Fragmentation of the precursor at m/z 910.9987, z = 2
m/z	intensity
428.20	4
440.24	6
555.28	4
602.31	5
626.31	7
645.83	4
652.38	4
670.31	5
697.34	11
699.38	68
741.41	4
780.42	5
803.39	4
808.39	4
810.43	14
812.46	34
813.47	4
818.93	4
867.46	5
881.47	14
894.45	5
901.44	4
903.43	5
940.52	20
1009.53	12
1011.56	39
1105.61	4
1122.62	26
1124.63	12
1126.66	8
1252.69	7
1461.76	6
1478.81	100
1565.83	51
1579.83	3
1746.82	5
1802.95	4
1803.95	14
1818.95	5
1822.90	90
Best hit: ALASPEQLAQLPSSGVPR
Match confidence: 99%
PTMs: none
Chemical formula: C79H133N23O26
Calculated mass: 1819.9792 Da
Intensity explained: 68%
From protein: TSC22 domain family protein 4 (TSC22D4, Q9Y3Q8)
Residues: 367-384
Taxon: Homo sapiens
Precursor neutral mass: 1819.983 Da
Peak identities: 440.24 = b5; 697.34 = b7; 699.38 = y7; 810.43 = b8; 812.46 = y8; 818.93 = y16^2; 881.47 = b9; 940.52 = y9; 1009.53 = b10; 1011.56 = y10; 1105.61 = b11-17; 1122.62 = b11; 1124.63 = y11; 1252.69 = y12; 1461.76 = y14-17; 1478.81 = y14; 1565.83 = y15

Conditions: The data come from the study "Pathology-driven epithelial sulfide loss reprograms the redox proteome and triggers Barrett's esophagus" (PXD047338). Species: Homo sapiens. The sample: material: esophageal biopsy. Proteins were proteolysed with trypsin. MS used: timsTOF Pro 2.